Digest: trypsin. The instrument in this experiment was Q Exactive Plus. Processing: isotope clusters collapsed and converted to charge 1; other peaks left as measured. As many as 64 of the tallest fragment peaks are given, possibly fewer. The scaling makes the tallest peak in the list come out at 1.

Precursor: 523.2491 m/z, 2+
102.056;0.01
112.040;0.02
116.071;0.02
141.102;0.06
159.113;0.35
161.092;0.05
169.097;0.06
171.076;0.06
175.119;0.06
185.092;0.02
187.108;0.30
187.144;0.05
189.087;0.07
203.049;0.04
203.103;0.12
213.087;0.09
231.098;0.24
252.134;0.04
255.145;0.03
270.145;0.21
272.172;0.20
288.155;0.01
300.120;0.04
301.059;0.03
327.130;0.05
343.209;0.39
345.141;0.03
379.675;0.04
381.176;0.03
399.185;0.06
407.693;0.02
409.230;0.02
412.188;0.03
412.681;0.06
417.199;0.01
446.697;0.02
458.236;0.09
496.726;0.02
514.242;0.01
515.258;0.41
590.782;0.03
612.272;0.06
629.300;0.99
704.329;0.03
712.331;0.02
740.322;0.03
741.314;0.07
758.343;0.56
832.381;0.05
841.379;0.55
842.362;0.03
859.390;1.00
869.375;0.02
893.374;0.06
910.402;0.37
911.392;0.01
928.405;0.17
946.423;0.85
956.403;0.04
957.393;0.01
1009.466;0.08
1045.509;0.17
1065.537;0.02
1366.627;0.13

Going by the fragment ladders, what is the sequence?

The precursor, m/z 523.2491 with charge state 2+, has neutral mass 1044.484 Da.

From the C-terminus, the y series, with water plus one proton (19.018) as its origin:
y1 175.119: +156.101 = R
y2 272.172: +97.053 = P
y3 343.209: +71.037 = A
y4 458.236: +115.027 = D
y5 515.258: +57.022 = G
y6 629.300: +114.042 = N
y7 758.343: +129.043 = E
y8 859.390: +101.047 = T
y9 946.423: +87.033 = S
Last y ion to whole peptide (MH+): 99.07 = V

The b ions, taken from the N-terminus, build up from a proton (1.007):
b2 187.108: +186.101 = possibly S + V
b3 288.155: +101.047 = T
b4 417.199: +129.044 = E

The matched peptide is VSTENGDAPR, calculated mass 1044.484 Da.

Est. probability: 0.99
Labelled peaks:
- y8, 859.390
- y6, 629.300
- y9, 946.423
- y7, 758.343
- y8-H2O, 841.379
- y5, 515.258
- y3, 343.209
- a2, 159.113
- b2, 187.108
- int. TE, 231.098
- b3-H2O, 270.145
- y2, 272.172
- y9-H2O, 928.405
- int. TE-CO, 203.103
- y4, 458.236
- int. TE-H2O, 213.087
- y7-NH3, 741.314
- int. ST, 189.087
- b4-H2O, 399.185
- y6-NH3, 612.272
- int. ST-H2O, 171.076
- y1, 175.119
- b2-H2O, 169.097
- int. ST-CO, 161.092
- int. TEN-H2O, 327.130
- y7++, 379.675
- y8-NH3, 842.362
- y2-NH3, 255.145
- int. TEN, 345.141
- b4, 417.199
- b3, 288.155
- precursor-H2O++, 514.242
- immonium E, 102.056